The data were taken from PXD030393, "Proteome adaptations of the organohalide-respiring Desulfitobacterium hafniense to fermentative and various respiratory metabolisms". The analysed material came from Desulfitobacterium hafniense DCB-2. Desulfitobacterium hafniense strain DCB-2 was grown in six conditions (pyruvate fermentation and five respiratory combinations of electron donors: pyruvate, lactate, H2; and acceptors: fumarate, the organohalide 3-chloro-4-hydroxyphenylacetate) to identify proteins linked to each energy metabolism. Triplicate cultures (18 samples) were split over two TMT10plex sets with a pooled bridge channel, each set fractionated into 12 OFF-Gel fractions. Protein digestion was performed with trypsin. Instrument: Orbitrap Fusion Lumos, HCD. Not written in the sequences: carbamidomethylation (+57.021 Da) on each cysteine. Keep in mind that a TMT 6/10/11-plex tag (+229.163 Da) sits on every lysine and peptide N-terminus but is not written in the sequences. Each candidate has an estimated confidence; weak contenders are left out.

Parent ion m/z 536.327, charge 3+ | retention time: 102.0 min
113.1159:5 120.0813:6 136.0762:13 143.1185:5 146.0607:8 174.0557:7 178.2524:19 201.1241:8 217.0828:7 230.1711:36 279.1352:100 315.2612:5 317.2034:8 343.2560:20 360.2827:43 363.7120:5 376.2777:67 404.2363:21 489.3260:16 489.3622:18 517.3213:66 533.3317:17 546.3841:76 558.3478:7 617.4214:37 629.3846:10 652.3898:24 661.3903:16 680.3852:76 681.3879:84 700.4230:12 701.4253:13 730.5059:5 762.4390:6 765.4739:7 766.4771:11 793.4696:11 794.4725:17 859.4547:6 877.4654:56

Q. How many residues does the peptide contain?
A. 10 residues long.

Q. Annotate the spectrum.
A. 376.2777: y1 +K, 489.3622: y2 +L, 546.3841: y3 +G, 617.4214: y4 +A, 730.5059: y5 +L, 343.2560: b1 +L, 533.3317: b2 +W[Trp->Kynurenin], 661.3903: b3 +Q, 762.4390: b4 +T, 877.4654: b5 +D, 859.4547: b5-H2O, 315.2612: a1, 230.1711: whole tag

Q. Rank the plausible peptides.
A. LW[Trp->Kynurenin]QTDLAGLK
Assignment confidence: 0.90
Next best: none

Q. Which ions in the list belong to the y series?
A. y1, y2, y3, y4 and y5.